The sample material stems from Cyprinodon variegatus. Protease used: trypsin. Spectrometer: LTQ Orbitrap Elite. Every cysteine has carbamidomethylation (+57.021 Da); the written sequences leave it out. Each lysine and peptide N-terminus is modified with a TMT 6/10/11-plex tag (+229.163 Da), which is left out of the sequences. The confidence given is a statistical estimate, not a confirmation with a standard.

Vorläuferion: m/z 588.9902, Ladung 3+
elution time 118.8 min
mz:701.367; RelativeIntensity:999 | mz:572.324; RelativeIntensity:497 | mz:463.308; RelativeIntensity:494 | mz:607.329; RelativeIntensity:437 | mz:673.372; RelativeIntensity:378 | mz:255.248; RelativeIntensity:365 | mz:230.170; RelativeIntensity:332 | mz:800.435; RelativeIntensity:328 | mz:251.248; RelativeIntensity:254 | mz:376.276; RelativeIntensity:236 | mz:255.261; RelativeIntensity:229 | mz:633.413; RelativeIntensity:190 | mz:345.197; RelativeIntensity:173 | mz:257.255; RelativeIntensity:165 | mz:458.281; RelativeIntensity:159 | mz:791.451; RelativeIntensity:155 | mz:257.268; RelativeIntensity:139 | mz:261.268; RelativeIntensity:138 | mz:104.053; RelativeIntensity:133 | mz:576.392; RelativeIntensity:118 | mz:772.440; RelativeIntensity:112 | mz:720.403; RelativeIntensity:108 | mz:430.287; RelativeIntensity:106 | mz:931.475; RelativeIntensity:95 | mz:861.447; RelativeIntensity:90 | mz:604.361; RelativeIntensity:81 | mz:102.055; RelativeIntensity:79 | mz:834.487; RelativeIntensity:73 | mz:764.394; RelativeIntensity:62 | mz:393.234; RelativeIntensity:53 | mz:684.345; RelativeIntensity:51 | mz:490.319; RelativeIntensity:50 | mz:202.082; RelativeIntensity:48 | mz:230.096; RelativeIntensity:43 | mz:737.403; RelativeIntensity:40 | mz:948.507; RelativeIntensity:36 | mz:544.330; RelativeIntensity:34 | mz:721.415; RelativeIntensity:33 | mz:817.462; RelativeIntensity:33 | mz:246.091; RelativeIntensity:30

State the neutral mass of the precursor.
The m/z less the proton mass (1.00728), all multiplied by 3, is 1763.949 Da.

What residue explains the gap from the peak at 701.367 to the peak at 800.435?
Gap of 99.068 observed, consistent with residue mass 99.068 for valine (V).

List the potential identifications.
DINEVMNSGLSK 0.99

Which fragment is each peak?
102.06  imm E
104.05  imm M
202.08  int NS
230.17  tag ion
246.09  int MN
345.20  b1
376.28  y1
430.29  a2
458.28  b2
463.31  y2
544.33  a3
572.32  b3
576.39  y3
633.41  y4
673.37  a4
684.35  b4-NH3
701.37  b4
772.44  a5
800.44  b5
817.46  y6-NH3
834.49  y6
931.48  b6
948.51  y7-NH3

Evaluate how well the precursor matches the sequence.
Calculation gives m/z 588.9904, hence an error of -0.3 ppm.

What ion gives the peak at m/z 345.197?
m/z 345.197 is assigned as b1, that is, the first residue (D), charge 1+.